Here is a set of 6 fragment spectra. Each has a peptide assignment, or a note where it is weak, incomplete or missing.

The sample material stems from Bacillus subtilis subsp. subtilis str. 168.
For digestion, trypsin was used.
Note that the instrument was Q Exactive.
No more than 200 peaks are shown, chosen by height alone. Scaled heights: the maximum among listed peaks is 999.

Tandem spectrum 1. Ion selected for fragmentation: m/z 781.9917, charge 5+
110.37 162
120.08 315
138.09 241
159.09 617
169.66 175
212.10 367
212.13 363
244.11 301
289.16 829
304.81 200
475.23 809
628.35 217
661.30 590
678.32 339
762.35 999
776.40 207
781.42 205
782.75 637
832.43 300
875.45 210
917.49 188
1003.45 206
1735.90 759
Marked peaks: 289.16 y2 | 475.23 y4 | 661.30 y5 | 762.35 y6 | 832.43 b15++ | 120.08 imm(F) | 159.09 imm(W)
Top hit: RISFISFSSAMHSVIAIDENDKPLTPC[+71.0371]ITWADNR - weak
Observed mass: 3904.922 Da

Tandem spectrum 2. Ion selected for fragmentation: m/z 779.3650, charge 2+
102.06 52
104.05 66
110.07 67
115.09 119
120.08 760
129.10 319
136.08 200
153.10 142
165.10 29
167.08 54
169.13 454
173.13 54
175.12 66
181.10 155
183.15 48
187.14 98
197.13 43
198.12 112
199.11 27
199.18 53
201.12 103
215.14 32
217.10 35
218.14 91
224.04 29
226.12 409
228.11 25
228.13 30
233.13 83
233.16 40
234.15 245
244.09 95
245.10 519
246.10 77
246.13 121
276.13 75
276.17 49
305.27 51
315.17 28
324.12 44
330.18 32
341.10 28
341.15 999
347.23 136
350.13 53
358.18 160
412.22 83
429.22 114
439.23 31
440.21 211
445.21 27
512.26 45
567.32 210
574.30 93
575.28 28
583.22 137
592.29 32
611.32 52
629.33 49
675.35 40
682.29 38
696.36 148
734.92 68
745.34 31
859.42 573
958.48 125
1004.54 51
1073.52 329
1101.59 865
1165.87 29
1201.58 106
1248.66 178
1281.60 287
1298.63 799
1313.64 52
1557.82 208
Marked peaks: 234.15 y2 | 347.23 y3 | 567.32 y5 | 696.36 y6 | 859.42 y7 | 958.48 y8 | 1073.52 y9 | 1201.58 y10 | 1298.63 y11 | 129.10 y1-H2O | 592.29 y10-H2O++ | 1281.60 y11-NH3 | 583.22 b5-NH3 | 682.29 b6-NH3 | 341.15 PQD internal | 350.13 YEG internal | 440.21 PQDV internal | 102.06 imm(E) | 104.05 imm(M) | 136.08 imm(Y)
Top hit: QMPQDVYEGYLSK - very strong
Chemical formula: C69H104N16O23S
Theoretical neutral mass: 1556.7181 Da
Precursor mass error: -1.7 ppm
Share of listed intensity explained: 44%
Observed mass: 1556.715 Da
Order not shown by the fragments: Q1-M2, G9-Y10, S12-K13

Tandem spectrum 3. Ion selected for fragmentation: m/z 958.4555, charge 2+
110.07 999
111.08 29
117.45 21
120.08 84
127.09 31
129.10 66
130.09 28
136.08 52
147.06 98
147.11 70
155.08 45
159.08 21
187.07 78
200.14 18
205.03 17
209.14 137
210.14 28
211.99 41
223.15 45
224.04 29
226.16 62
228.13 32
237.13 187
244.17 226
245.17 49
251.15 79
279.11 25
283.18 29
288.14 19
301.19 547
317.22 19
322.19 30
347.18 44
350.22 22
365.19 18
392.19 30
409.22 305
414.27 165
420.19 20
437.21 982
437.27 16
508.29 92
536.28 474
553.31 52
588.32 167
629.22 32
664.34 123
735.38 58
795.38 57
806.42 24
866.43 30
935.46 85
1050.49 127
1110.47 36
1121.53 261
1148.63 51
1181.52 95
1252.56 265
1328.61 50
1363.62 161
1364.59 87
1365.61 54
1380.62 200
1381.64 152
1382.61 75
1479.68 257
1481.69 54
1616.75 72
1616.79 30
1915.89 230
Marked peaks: 147.11 y1 | 244.17 y2 | 301.19 y3 | 414.27 y4 | 588.32 y5 | 735.38 y6 | 806.42 y7 | 935.46 y8 | 1050.49 y9 | 1121.53 y10 | 1252.56 y11 | 1380.62 y12 | 1479.68 y13 | 1616.75 y14 | 187.07 b2 | 437.21 b4 | 536.28 b5 | 664.34 b6 | 795.38 b7 | 866.43 b8 | 1110.47 b10 | 1181.52 b11 | 1328.61 b12 | 129.10 y1-H2O | 130.09 y1-NH3 | 226.16 y2-H2O | 1363.62 y12-NH3 | 159.08 a2 | 409.22 a4 | 508.29 a5 | 1915.89 parent | 127.09 GP-CO internal | 155.08 GP internal | 209.14 HV-CO internal | 223.15 LH-CO internal | 228.13 VQ internal | 237.13 HV internal | 251.15 LH internal | 288.14 C[+71.0371]I internal | 322.19 ALH internal | 350.22 LHV internal | 365.19 HVQ internal | 110.07 imm(H) | 120.08 imm(F) | 111.08 imm(H) iso1 | 210.14 HV-CO internal iso1 | 245.17 y2 iso1
Top hit: DALHVQMADEAFC[+71.0371]IGPK - strong
Observed mass: 1914.896 Da

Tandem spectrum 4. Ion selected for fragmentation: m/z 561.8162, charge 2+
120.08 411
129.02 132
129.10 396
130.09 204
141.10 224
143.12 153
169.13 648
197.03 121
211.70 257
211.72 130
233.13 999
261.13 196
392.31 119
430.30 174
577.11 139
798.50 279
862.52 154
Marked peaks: 430.30 y4 | 862.52 y8 | 261.13 b2 | 129.10 y1-H2O | 130.09 y1-NH3 | 233.13 a2
Top hit: M[Oxidation]ITAIM[Oxidation]GILK - weak
Observed mass: 1121.618 Da

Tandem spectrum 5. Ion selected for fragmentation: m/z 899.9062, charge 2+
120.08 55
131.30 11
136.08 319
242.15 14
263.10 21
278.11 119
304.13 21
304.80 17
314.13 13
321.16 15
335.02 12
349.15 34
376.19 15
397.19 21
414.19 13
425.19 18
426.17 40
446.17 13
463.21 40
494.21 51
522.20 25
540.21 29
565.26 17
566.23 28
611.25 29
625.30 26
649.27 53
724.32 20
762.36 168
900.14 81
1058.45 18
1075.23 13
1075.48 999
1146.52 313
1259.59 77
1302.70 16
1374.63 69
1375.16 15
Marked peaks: 463.21 y3 | 649.27 y5 | 762.36 y6 | 1075.48 y9 | 1146.52 y10 | 1259.59 y11 | 1374.63 y12 | 278.11 b3 | 425.19 b4 | 540.21 b5 | 724.32 b7 | 446.17 y3-NH3 | 1058.45 y9-NH3 | 565.26 y10-NH3++ | 522.20 b5-H2O | 397.19 a4 | 263.10 FD internal | 376.19 FDL internal | 414.19 LGEN internal | 426.17 YFD internal | 120.08 imm(F) | 136.08 imm(Y)
Top hit: GGYFDLAPTDLGENC[+71.0371]R - strong
Observed mass: 1797.798 Da

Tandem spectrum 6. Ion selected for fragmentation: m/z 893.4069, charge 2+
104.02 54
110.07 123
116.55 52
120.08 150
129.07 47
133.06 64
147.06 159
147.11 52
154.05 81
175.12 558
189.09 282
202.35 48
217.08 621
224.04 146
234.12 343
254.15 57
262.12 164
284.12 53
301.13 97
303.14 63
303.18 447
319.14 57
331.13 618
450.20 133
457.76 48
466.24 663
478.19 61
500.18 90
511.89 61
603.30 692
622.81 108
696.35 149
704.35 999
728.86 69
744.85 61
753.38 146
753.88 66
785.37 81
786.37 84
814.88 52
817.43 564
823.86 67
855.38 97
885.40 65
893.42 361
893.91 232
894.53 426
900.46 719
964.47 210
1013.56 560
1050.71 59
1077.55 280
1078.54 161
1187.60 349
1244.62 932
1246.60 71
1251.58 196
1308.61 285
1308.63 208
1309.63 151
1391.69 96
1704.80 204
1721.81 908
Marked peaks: 175.12 y1 | 303.18 y2 | 466.24 y3 | 603.30 y4 | 704.35 y5 | 817.43 y6 | 964.47 y7 | 1077.55 y8 | 1251.58 y9 | 1308.61 y10 | 785.37 y12++ | 217.08 b2 | 331.13 b3 | 478.19 b4 | 900.46 y7-CH4SO | 1013.56 y8-CH4SO | 1187.60 y9-CH4SO | 1244.62 y10-CH4SO | 1391.69 y11-CH4SO | 753.38 y12-CH4SO++ | 189.09 a2 | 450.20 a4 | 234.12 NF-CO internal | 262.12 NF internal | 301.13 HY internal | 110.07 imm(H) | 120.08 imm(F) | 753.88 y12-CH4SO++ iso1
Top hit: SENFGC[+71.0371]LM[+15.9949]ITHYQR - strong
Observed mass: 1784.799 Da